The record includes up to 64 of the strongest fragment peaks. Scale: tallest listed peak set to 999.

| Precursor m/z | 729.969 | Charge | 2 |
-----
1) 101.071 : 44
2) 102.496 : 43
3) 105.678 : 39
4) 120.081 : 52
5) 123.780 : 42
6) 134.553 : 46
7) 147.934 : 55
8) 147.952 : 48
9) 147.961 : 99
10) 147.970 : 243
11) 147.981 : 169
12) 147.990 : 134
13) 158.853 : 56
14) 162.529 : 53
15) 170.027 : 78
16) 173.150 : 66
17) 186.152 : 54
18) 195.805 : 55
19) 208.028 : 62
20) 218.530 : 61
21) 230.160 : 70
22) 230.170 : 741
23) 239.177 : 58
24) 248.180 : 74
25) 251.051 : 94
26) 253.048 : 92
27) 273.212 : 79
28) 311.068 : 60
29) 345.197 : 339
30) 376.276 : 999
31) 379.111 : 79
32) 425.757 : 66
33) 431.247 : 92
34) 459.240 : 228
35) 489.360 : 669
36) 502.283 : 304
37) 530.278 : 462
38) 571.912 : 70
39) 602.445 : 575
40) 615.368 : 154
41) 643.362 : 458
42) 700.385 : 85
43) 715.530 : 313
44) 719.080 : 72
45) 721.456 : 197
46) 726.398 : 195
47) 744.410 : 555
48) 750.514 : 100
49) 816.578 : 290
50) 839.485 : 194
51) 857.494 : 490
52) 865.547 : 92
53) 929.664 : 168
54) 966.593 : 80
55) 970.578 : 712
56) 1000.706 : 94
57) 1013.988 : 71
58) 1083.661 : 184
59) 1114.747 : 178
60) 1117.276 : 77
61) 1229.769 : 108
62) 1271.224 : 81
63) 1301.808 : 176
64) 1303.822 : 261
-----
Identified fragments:
- 230.170: tag ion
- 345.197: b1
- 376.276: y1
- 431.247: a2
- 459.240: b2
- 489.360: y2
- 502.283: a3
- 530.278: b3
- 602.445: y3
- 615.368: a4
- 643.362: b4
- 715.530: y4
- 721.456: prec-NH3++
- 726.398: b5-H2O
- 744.410: b5
- 816.578: y5
- 839.485: b6-H2O
- 857.494: b6
- 929.664: y6
- 970.578: b7
- 1000.706: y7
- 1083.661: b8
- 1114.747: y8
Possible peptides:
- (tmt)-DNALTLLIK(tmt) (99%)
Mods: a TMT 6/10/11-plex tag on the N-terminus and a TMT 6/10/11-plex tag on K9; Theoretical neutral mass: 1457.9223 Da; Matched intensity: 71%; Bond coverage: 8 of 8; Order not shown by the fragments: none

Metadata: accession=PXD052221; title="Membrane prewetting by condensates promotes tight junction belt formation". The sample derives from Canis lupus familiaris. Conditions of this sample: strain: MDCK-II. Enzymatic digestion was performed using trypsin. Spectrometer: Orbitrap Fusion Lumos.